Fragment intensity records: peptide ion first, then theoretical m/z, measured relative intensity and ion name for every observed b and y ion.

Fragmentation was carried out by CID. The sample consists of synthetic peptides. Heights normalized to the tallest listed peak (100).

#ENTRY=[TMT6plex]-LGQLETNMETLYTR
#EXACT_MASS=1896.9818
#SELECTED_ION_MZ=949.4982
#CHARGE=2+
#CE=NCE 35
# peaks
mz:276.167 | relInt:1 | ion:y2
mz:343.254 | relInt:34 | ion:b1
mz:400.276 | relInt:22 | ion:b2
mz:439.230 | relInt:13 | ion:y3
mz:457.226 | relInt:2 | ion:y7^2
mz:528.334 | relInt:76 | ion:b3
mz:552.314 | relInt:13 | ion:y4
mz:629.293 | relInt:3 | ion:y10^2
mz:641.418 | relInt:45 | ion:b4
mz:653.362 | relInt:80 | ion:y5
mz:749.864 | relInt:3 | ion:y12^2
mz:770.461 | relInt:97 | ion:b5
mz:778.375 | relInt:4 | ion:y13^2
mz:782.404 | relInt:18 | ion:y6
mz:871.509 | relInt:48 | ion:b6
mz:913.445 | relInt:42 | ion:y7
mz:985.552 | relInt:56 | ion:b7
mz:1027.488 | relInt:31 | ion:y8
mz:1116.592 | relInt:32 | ion:b8
mz:1128.535 | relInt:98 | ion:y9
mz:1245.635 | relInt:73 | ion:b9
mz:1257.578 | relInt:71 | ion:y10
mz:1346.682 | relInt:32 | ion:b10
mz:1370.662 | relInt:60 | ion:y11
mz:1459.766 | relInt:23 | ion:b11
mz:1498.721 | relInt:14 | ion:y12
mz:1555.742 | relInt:100 | ion:y13
mz:1622.830 | relInt:13 | ion:b12
mz:1723.877 | relInt:23 | ion:b13
//

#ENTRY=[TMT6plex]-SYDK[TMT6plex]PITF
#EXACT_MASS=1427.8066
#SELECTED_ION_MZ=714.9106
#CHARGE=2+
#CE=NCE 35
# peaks
mz:267.134 | relInt:1 | ion:y2
mz:317.202 | relInt:4 | ion:b1
mz:477.271 | relInt:27 | ion:y4
mz:480.266 | relInt:3 | ion:b2
mz:525.305 | relInt:4 | ion:b5^2
mz:581.847 | relInt:53 | ion:b6^2
mz:595.292 | relInt:100 | ion:b3
mz:632.371 | relInt:74 | ion:b7^2
mz:834.529 | relInt:81 | ion:y5
mz:949.556 | relInt:4 | ion:y6
mz:952.550 | relInt:9 | ion:b4
mz:1112.619 | relInt:4 | ion:y7
//

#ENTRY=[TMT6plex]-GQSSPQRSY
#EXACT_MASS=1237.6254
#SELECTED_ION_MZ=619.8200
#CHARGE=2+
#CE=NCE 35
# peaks
mz:182.081 | relInt:2 | ion:y1
mz:269.113 | relInt:7 | ion:y2
mz:277.140 | relInt:1 | ion:y4^2
mz:287.192 | relInt:9 | ion:b1
mz:415.250 | relInt:18 | ion:b2
mz:425.214 | relInt:6 | ion:y3
mz:476.728 | relInt:2 | ion:y8^2
mz:485.767 | relInt:77 | ion:b7^2
mz:502.282 | relInt:24 | ion:b3
mz:529.283 | relInt:49 | ion:b8^2
mz:553.273 | relInt:7 | ion:y4
mz:589.314 | relInt:100 | ion:b4
mz:650.326 | relInt:26 | ion:y5
mz:686.367 | relInt:1 | ion:b5
mz:737.358 | relInt:16 | ion:y6
mz:814.426 | relInt:34 | ion:b6
mz:824.390 | relInt:19 | ion:y7
mz:952.448 | relInt:8 | ion:y8
//

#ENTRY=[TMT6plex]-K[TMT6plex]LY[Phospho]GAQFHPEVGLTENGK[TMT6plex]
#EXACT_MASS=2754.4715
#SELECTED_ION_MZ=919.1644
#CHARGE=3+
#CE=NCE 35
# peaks
mz:338.695 | relInt:3 | ion:y4^2
mz:376.276 | relInt:22 | ion:y1
mz:433.297 | relInt:7 | ion:y2
mz:445.761 | relInt:1 | ion:y6^2
mz:474.272 | relInt:12 | ion:y7^2
mz:500.785 | relInt:3 | ion:b4^2
mz:523.806 | relInt:3 | ion:y8^2
mz:536.304 | relInt:2 | ion:b5^2
mz:547.340 | relInt:14 | ion:y3
mz:587.428 | relInt:10 | ion:b1
mz:588.327 | relInt:20 | ion:y9^2
mz:600.333 | relInt:22 | ion:b6^2
mz:636.854 | relInt:10 | ion:y10^2
mz:673.867 | relInt:24 | ion:b7^2
mz:676.383 | relInt:19 | ion:y4
mz:700.512 | relInt:4 | ion:b2
mz:705.383 | relInt:11 | ion:y11^2
mz:742.397 | relInt:100 | ion:b8^2
mz:777.430 | relInt:21 | ion:y5
mz:778.917 | relInt:16 | ion:y12^2
mz:790.923 | relInt:5 | ion:b9^2
mz:842.946 | relInt:17 | ion:y13^2
mz:855.444 | relInt:71 | ion:b10^2
mz:878.465 | relInt:47 | ion:y14^2
mz:890.514 | relInt:21 | ion:y6
mz:904.979 | relInt:31 | ion:b11^2
mz:906.976 | relInt:27 | ion:y15^2
mz:933.489 | relInt:16 | ion:b12^2
mz:943.542 | relInt:1 | ion:b3
mz:947.536 | relInt:48 | ion:y7
mz:990.031 | relInt:11 | ion:b13^2
mz:1000.563 | relInt:3 | ion:b4
mz:1028.491 | relInt:10 | ion:y16^2
mz:1040.555 | relInt:9 | ion:b14^2
mz:1046.604 | relInt:19 | ion:y8
mz:1071.600 | relInt:8 | ion:b5
mz:1085.033 | relInt:10 | ion:y17^2
mz:1105.077 | relInt:9 | ion:b15^2
mz:1162.098 | relInt:4 | ion:b16^2
mz:1175.647 | relInt:6 | ion:y9
mz:1190.609 | relInt:5 | ion:b17^2
mz:1199.659 | relInt:12 | ion:b6
mz:1272.700 | relInt:89 | ion:y10
mz:1346.727 | relInt:15 | ion:b7
mz:1409.759 | relInt:3 | ion:y11
mz:1483.786 | relInt:14 | ion:b8
mz:1556.827 | relInt:2 | ion:y12
mz:1580.839 | relInt:1 | ion:b9
mz:1684.886 | relInt:1 | ion:y13
//

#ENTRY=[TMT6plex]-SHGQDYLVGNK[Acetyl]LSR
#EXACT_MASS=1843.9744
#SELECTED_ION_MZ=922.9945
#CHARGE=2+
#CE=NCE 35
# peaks
mz:317.202 | relInt:10 | ion:b1
mz:375.235 | relInt:2 | ion:y3
mz:408.240 | relInt:2 | ion:y7^2
mz:454.261 | relInt:11 | ion:b2
mz:511.283 | relInt:6 | ion:b3
mz:515.761 | relInt:2 | ion:b7^2
mz:545.341 | relInt:5 | ion:y4
mz:546.314 | relInt:4 | ion:y9^2
mz:603.828 | relInt:1 | ion:y10^2
mz:639.341 | relInt:14 | ion:b4
mz:650.828 | relInt:1 | ion:b10^2
mz:659.383 | relInt:4 | ion:y5
mz:716.405 | relInt:39 | ion:y6
mz:735.881 | relInt:4 | ion:b11^2
mz:754.368 | relInt:100 | ion:b5
mz:764.897 | relInt:2 | ion:y13^2
mz:792.423 | relInt:3 | ion:b12^2
mz:815.473 | relInt:18 | ion:y7
mz:835.939 | relInt:2 | ion:b13^2
mz:917.431 | relInt:2 | ion:b6
mz:928.557 | relInt:6 | ion:y8
mz:1030.516 | relInt:18 | ion:b7
mz:1091.621 | relInt:60 | ion:y9
mz:1129.584 | relInt:21 | ion:b8
mz:1186.605 | relInt:3 | ion:b9
mz:1206.648 | relInt:8 | ion:y10
mz:1300.648 | relInt:4 | ion:b10
mz:1334.706 | relInt:4 | ion:y11
mz:1391.728 | relInt:8 | ion:y12
mz:1470.754 | relInt:3 | ion:b11
mz:1528.787 | relInt:3 | ion:y13
mz:1670.870 | relInt:4 | ion:b13
//

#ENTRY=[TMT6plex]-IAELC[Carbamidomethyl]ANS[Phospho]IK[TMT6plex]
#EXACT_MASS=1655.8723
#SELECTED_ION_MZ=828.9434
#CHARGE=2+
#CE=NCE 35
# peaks
mz:343.254 | relInt:58 | ion:b1
mz:376.276 | relInt:100 | ion:y1
mz:414.291 | relInt:30 | ion:b2
mz:489.360 | relInt:79 | ion:y2
mz:501.238 | relInt:8 | ion:y6^2
mz:543.334 | relInt:56 | ion:b3
mz:557.780 | relInt:4 | ion:y7^2
mz:622.301 | relInt:4 | ion:y8^2
mz:656.418 | relInt:53 | ion:b4
mz:657.820 | relInt:30 | ion:y9^2
mz:770.401 | relInt:32 | ion:y4
mz:816.449 | relInt:20 | ion:b5
mz:841.438 | relInt:7 | ion:y5
mz:887.486 | relInt:26 | ion:b6
mz:1001.469 | relInt:30 | ion:y6
mz:1114.553 | relInt:23 | ion:y7
mz:1168.527 | relInt:4 | ion:b8
mz:1243.595 | relInt:3 | ion:y8
mz:1281.611 | relInt:9 | ion:b9
mz:1314.633 | relInt:25 | ion:y9
//

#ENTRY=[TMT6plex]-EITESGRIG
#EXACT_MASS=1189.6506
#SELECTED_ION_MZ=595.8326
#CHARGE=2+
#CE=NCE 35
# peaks
mz:189.123 | relInt:1 | ion:y2
mz:359.213 | relInt:23 | ion:b1
mz:360.188 | relInt:4 | ion:y7^2
mz:402.246 | relInt:2 | ion:y4
mz:472.297 | relInt:15 | ion:b2
mz:489.278 | relInt:47 | ion:y5
mz:501.775 | relInt:100 | ion:b7^2
mz:558.317 | relInt:12 | ion:b8^2
mz:573.345 | relInt:17 | ion:b3
mz:618.321 | relInt:3 | ion:y6
mz:702.387 | relInt:45 | ion:b4
mz:719.368 | relInt:15 | ion:y7
mz:789.419 | relInt:9 | ion:b5
mz:832.452 | relInt:22 | ion:y8
mz:846.441 | relInt:6 | ion:b6
//

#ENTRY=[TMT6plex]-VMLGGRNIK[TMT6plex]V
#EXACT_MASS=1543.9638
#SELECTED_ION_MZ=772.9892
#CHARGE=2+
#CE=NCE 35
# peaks
mz:329.239 | relInt:17 | ion:b1
mz:422.257 | relInt:3 | ion:b6^2
mz:429.790 | relInt:7 | ion:y5^2
mz:458.301 | relInt:29 | ion:y6^2
mz:460.279 | relInt:22 | ion:b2
mz:475.344 | relInt:16 | ion:y2
mz:479.279 | relInt:14 | ion:b7^2
mz:486.811 | relInt:4 | ion:y7^2
mz:535.821 | relInt:2 | ion:b8^2
mz:543.353 | relInt:13 | ion:y8^2
mz:573.363 | relInt:18 | ion:b3
mz:588.428 | relInt:14 | ion:y3
mz:608.873 | relInt:9 | ion:y9^2
mz:630.385 | relInt:15 | ion:b4
mz:687.406 | relInt:9 | ion:b5
mz:702.471 | relInt:17 | ion:y4
mz:714.450 | relInt:100 | ion:b9^2
mz:843.507 | relInt:8 | ion:b6
mz:858.572 | relInt:1 | ion:y5
mz:915.594 | relInt:5 | ion:y6
mz:957.550 | relInt:12 | ion:b7
mz:972.615 | relInt:23 | ion:y7
mz:1070.634 | relInt:8 | ion:b8
mz:1085.699 | relInt:14 | ion:y8
mz:1216.740 | relInt:32 | ion:y9
//

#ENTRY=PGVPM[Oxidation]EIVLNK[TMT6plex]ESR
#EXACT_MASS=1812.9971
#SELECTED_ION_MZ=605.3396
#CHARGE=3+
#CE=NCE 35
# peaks
mz:254.150 | relInt:6 | ion:b3
mz:262.151 | relInt:3 | ion:y2
mz:431.751 | relInt:2 | ion:y5^2
mz:488.293 | relInt:3 | ion:y6^2
mz:537.827 | relInt:4 | ion:y7^2
mz:594.369 | relInt:5 | ion:y8^2
mz:658.890 | relInt:8 | ion:y9^2
mz:732.408 | relInt:4 | ion:y10^2
mz:740.365 | relInt:1 | ion:b7
mz:748.451 | relInt:1 | ion:y4
mz:776.934 | relInt:6 | ion:b12^2
mz:780.935 | relInt:100 | ion:y11^2
mz:820.450 | relInt:2 | ion:b13^2
mz:830.469 | relInt:6 | ion:y12^2
mz:858.979 | relInt:7 | ion:y13^2
//

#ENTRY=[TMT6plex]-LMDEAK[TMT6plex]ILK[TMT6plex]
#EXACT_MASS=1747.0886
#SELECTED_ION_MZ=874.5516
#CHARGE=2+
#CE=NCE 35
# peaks
mz:343.254 | relInt:11 | ion:b1
mz:376.276 | relInt:100 | ion:y1
mz:474.295 | relInt:9 | ion:b2
mz:480.355 | relInt:2 | ion:y4^2
mz:489.360 | relInt:48 | ion:y2
mz:515.873 | relInt:6 | ion:y5^2
mz:573.833 | relInt:7 | ion:b6^2
mz:580.394 | relInt:42 | ion:y6^2
mz:589.322 | relInt:52 | ion:b3
mz:602.444 | relInt:19 | ion:y3
mz:630.375 | relInt:15 | ion:b7^2
mz:637.908 | relInt:5 | ion:y7^2
mz:686.917 | relInt:27 | ion:b8^2
mz:703.428 | relInt:14 | ion:y8^2
mz:718.364 | relInt:33 | ion:b4
mz:789.401 | relInt:12 | ion:b5
mz:959.702 | relInt:11 | ion:y4
mz:1030.739 | relInt:22 | ion:y5
mz:1146.659 | relInt:14 | ion:b6
mz:1159.781 | relInt:41 | ion:y6
mz:1259.743 | relInt:11 | ion:b7
mz:1274.808 | relInt:9 | ion:y7
mz:1372.827 | relInt:26 | ion:b8
mz:1405.849 | relInt:11 | ion:y8
//

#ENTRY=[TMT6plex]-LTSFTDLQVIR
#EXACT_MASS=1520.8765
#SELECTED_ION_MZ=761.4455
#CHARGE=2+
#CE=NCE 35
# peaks
mz:288.203 | relInt:2 | ion:y2
mz:343.254 | relInt:14 | ion:b1
mz:372.224 | relInt:2 | ion:y6^2
mz:387.271 | relInt:2 | ion:y3
mz:444.302 | relInt:8 | ion:b2
mz:515.330 | relInt:5 | ion:y4
mz:531.334 | relInt:8 | ion:b3
mz:539.798 | relInt:1 | ion:y9^2
mz:590.322 | relInt:1 | ion:y10^2
mz:628.414 | relInt:100 | ion:y5
mz:678.402 | relInt:10 | ion:b4
mz:743.441 | relInt:57 | ion:y6
mz:779.450 | relInt:9 | ion:b5
mz:844.489 | relInt:9 | ion:y7
mz:894.477 | relInt:93 | ion:b6
mz:991.557 | relInt:8 | ion:y8
mz:1007.561 | relInt:9 | ion:b7
mz:1078.589 | relInt:12 | ion:y9
mz:1135.620 | relInt:14 | ion:b8
mz:1179.637 | relInt:25 | ion:y10
mz:1234.688 | relInt:11 | ion:b9
mz:1347.772 | relInt:7 | ion:b10
//

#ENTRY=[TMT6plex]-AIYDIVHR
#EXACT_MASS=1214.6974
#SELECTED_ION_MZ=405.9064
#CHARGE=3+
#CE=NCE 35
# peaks
mz:156.593 | relInt:8 | ion:y2^2
mz:175.119 | relInt:24 | ion:y1
mz:206.127 | relInt:19 | ion:y3^2
mz:262.669 | relInt:47 | ion:y4^2
mz:301.207 | relInt:6 | ion:b1
mz:312.178 | relInt:77 | ion:y2
mz:320.182 | relInt:17 | ion:y5^2
mz:411.246 | relInt:62 | ion:y3
mz:414.291 | relInt:43 | ion:b2
mz:458.256 | relInt:1 | ion:y7^2
mz:521.300 | relInt:17 | ion:b7^2
mz:524.330 | relInt:23 | ion:y4
mz:577.355 | relInt:21 | ion:b3
mz:639.357 | relInt:16 | ion:y5
mz:692.382 | relInt:100 | ion:b4
mz:805.466 | relInt:27 | ion:b5
mz:904.534 | relInt:5 | ion:b6
//

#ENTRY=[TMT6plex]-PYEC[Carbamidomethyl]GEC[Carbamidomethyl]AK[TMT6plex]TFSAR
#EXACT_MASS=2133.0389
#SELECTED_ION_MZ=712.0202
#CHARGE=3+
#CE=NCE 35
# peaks
mz:246.156 | relInt:3 | ion:y2
mz:327.223 | relInt:3 | ion:b1
mz:333.188 | relInt:3 | ion:y3
mz:469.785 | relInt:6 | ion:y6^2
mz:480.257 | relInt:11 | ion:y4
mz:490.286 | relInt:21 | ion:b2
mz:505.303 | relInt:13 | ion:y7^2
mz:581.304 | relInt:22 | ion:y5
mz:585.319 | relInt:82 | ion:y8^2
mz:619.329 | relInt:47 | ion:b3
mz:649.840 | relInt:21 | ion:y9^2
mz:678.351 | relInt:57 | ion:y10^2
mz:758.366 | relInt:61 | ion:y11^2
mz:777.378 | relInt:60 | ion:b9^2
mz:779.360 | relInt:22 | ion:b4
mz:822.887 | relInt:25 | ion:y12^2
mz:827.902 | relInt:32 | ion:b10^2
mz:836.381 | relInt:19 | ion:b5
mz:901.436 | relInt:34 | ion:b11^2
mz:904.419 | relInt:21 | ion:y13^2
mz:938.562 | relInt:5 | ion:y6
mz:944.952 | relInt:35 | ion:b12^2
mz:965.424 | relInt:57 | ion:b6
mz:980.471 | relInt:100 | ion:b13^2
mz:1009.599 | relInt:5 | ion:y7
mz:1125.454 | relInt:4 | ion:b7
mz:1169.630 | relInt:7 | ion:y8
mz:1196.491 | relInt:3 | ion:b8
mz:1298.672 | relInt:2 | ion:y9
mz:1355.694 | relInt:3 | ion:y10
mz:1644.767 | relInt:1 | ion:y12
mz:1807.830 | relInt:1 | ion:y13
//

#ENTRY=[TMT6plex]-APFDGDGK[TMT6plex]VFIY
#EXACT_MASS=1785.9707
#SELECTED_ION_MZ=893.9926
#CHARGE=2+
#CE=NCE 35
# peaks
mz:301.207 | relInt:18 | ion:b1
mz:545.328 | relInt:3 | ion:b3
mz:623.845 | relInt:13 | ion:b8^2
mz:660.355 | relInt:100 | ion:b4
mz:673.379 | relInt:22 | ion:b9^2
mz:717.377 | relInt:2 | ion:b5
mz:743.893 | relInt:6 | ion:y11^2
mz:746.914 | relInt:63 | ion:b10^2
mz:803.456 | relInt:89 | ion:b11^2
mz:832.404 | relInt:61 | ion:b6
mz:898.560 | relInt:1 | ion:y5
mz:955.581 | relInt:68 | ion:y6
mz:1070.608 | relInt:2 | ion:y7
mz:1127.630 | relInt:78 | ion:y8
mz:1242.657 | relInt:4 | ion:y9
mz:1246.683 | relInt:1 | ion:b8
mz:1389.725 | relInt:1 | ion:y10
mz:1486.778 | relInt:33 | ion:y11
//